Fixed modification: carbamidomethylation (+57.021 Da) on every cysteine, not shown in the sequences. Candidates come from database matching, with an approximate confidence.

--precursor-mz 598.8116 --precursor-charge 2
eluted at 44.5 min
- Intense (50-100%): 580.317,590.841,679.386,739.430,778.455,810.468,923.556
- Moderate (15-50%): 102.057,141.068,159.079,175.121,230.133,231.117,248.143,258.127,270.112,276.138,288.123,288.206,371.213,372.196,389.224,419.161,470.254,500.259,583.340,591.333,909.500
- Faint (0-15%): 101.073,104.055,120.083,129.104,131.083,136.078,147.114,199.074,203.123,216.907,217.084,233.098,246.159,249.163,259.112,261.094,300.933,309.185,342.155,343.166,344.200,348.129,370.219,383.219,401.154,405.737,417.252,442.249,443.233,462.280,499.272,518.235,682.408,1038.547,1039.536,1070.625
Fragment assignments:
175.121 y1+
288.206 y2+
417.252 y3+
580.317 y4+
679.386 y5+
778.455 y6+
909.500 y7+
1038.547 y8+
159.079 b2+
288.123 b3+
419.161 b4+
518.235 b5+
141.068 b2-H2O+
270.112 b3-H2O+
401.154 b4-H2O+
131.083 a2+
348.129 internal SEM
102.057 imm E
104.055 imm M
136.078 imm Y
Best candidate: ASEMVVYEIR
Est. probability: 99%
Mods: none
Molecular formula: C52H85N13O17S
Error: +15.0 ppm
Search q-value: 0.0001
From protein: Ribosome biogenesis GTPase A (ylqF, A0A2R8A0Z3)
Protein positions: 256-265
Protein's organism: Carnobacterium divergens
Measured neutral mass: 1195.609 Da

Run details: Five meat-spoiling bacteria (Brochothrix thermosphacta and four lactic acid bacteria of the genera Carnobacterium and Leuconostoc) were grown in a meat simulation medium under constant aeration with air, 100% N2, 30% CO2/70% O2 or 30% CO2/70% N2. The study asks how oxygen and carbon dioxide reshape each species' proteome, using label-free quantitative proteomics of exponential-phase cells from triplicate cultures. Recorded for this sample: material: bacterial cells; medium: meat simulation medium; time: exponential growth phase. Protein digestion was performed with trypsin. These are HCD spectra acquired on Q Exactive HF-X.